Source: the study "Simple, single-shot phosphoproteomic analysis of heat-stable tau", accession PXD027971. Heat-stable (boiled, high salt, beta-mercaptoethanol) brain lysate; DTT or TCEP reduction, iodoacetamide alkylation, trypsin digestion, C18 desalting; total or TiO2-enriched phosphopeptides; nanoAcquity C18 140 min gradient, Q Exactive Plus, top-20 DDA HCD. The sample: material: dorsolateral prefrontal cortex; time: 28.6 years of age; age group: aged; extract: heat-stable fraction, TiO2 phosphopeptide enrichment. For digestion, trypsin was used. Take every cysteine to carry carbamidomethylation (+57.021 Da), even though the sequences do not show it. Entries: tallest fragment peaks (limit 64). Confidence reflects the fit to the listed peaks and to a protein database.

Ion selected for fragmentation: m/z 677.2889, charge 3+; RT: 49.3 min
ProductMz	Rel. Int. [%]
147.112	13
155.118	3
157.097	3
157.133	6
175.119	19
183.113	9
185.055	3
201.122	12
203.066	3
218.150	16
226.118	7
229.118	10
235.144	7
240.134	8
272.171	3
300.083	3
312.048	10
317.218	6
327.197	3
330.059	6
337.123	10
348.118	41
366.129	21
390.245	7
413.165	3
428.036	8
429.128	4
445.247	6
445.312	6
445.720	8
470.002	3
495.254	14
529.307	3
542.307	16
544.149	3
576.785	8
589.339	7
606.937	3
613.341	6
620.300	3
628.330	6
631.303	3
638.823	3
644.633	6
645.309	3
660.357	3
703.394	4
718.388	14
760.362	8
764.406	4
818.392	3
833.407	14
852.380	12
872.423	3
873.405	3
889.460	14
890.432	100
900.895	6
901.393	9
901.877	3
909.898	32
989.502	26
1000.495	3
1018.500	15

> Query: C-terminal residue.
Lysine, K.

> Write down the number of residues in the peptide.
17 residues.

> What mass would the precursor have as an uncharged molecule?
Multiplying (m/z − 1.00728) by 3 gives a neutral mass of 2028.845 Da.

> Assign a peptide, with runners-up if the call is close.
{"LDS(+79.97)DEDEKEGEEEKVAK": "firm, 99%"}

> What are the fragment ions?
147.112 = y1 | 201.122 = a2 | 218.150 = y2 | 229.118 = b2 | 317.218 = y3 | 413.165 = b4-H3PO4 | 445.312 = y4 | 644.633 = prec-H3PO4+++ | 703.394 = y6 | 760.362 = y13++ | 852.380 = y15-H3PO4++ | 872.423 = y8-NH3 | 889.460 = y8 | 909.898 = y16-H3PO4++ | 1000.495 = y9-H2O | 1018.500 = y9

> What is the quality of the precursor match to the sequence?
m/z calculated: 677.2877. Resulting error: +1.8 ppm.

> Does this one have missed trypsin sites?
The peptide has 2, after K8 and K14.

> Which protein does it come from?
Protein IWS1 homolog (IWS1, G7NB48, Macaca mulatta), residues 375 to 391.